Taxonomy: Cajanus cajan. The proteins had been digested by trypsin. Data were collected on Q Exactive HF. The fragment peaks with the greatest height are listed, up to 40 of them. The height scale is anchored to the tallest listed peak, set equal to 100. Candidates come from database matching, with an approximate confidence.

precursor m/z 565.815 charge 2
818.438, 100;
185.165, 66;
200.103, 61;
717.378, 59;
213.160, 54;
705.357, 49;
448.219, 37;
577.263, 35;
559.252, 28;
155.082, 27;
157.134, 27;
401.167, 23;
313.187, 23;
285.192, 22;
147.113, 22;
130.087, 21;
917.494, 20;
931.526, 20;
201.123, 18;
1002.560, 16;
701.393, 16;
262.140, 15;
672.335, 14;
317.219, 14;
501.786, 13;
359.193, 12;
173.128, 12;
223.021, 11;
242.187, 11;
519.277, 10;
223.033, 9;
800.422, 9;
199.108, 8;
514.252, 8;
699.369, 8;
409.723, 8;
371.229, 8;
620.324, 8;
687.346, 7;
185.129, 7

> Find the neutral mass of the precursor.
Evaluating 2 × (m/z − 1.00728) gives 1129.615 Da.

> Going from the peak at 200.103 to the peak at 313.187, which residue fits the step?
Between the peaks lies a gap of 113.084, matching leucine or isoleucine (L/I), for which the residue mass is 113.084.

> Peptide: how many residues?
It has 10 residues.

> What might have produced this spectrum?
GAAILKEWDK (high, 99%)

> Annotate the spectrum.
147.113 -> y_1, 262.140 -> y_2, 448.219 -> y_3, 577.263 -> y_4, 705.357 -> y_5, 818.438 -> y_6, 409.723 -> y_6^2, 931.526 -> y_7, 1002.560 -> y_8, 501.786 -> y_8^2, 200.103 -> b_3, 313.187 -> b_4, 130.087 -> y_1-17, 559.252 -> y_4-18, 687.346 -> y_5-18, 285.192 -> a_4, 157.134 -> internal AI-28, 185.129 -> internal AI, 242.187 -> internal LK, 371.229 -> internal LKE
Probably mixed in: VLVTPTSDLGK, charge 2, m/z 565.33; its peaks: 213.160 -> b_2, 317.219 -> y_3, 519.277 -> y_5, 620.324 -> y_6, 717.378 -> y_7, 917.494 -> y_9